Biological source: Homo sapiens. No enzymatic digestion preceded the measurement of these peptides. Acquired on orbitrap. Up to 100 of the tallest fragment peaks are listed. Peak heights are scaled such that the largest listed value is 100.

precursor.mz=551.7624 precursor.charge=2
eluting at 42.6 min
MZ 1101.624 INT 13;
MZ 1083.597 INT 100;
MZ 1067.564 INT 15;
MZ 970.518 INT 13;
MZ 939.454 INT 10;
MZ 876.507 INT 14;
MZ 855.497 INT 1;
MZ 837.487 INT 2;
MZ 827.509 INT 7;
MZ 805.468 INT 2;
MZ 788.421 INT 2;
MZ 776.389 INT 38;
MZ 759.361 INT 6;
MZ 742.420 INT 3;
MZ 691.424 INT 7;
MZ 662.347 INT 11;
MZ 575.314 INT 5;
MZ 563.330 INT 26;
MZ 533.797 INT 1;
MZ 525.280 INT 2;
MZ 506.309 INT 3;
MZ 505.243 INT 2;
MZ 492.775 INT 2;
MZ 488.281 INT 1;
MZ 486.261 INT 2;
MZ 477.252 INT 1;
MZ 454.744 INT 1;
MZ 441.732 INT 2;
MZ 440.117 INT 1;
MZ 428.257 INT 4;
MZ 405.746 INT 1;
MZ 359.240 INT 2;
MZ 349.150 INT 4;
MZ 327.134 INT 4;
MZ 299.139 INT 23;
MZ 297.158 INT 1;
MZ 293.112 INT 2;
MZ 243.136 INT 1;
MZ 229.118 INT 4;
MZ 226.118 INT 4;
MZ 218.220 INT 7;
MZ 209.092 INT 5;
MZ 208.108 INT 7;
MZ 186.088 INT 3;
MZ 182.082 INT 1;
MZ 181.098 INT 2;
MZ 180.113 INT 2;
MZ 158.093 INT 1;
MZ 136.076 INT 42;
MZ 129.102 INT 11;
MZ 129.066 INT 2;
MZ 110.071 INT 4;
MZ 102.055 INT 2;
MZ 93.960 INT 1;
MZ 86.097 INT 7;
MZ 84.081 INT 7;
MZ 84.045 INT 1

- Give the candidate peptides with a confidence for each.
  YYNSSERAL - 0.99

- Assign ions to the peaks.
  {"imm(E-H2O)": 84.045, "imm(L/I)": 86.097, "imm(E)": 102.055, "imm(Y)": 136.076, "a2": 299.139, "b2": 327.134, "y3": 359.240, "y4": 488.281, "y5": 575.314, "y6": 662.347, "y7-NH3": 759.361, "y7": 776.389, "y8": 939.454}
Likely also present: QPANKGFRAL (2+), giving b2 226.118, b3 297.158, y4 506.309, y5 563.330, y6 691.424, y7 805.468, y8 876.507, b9 970.518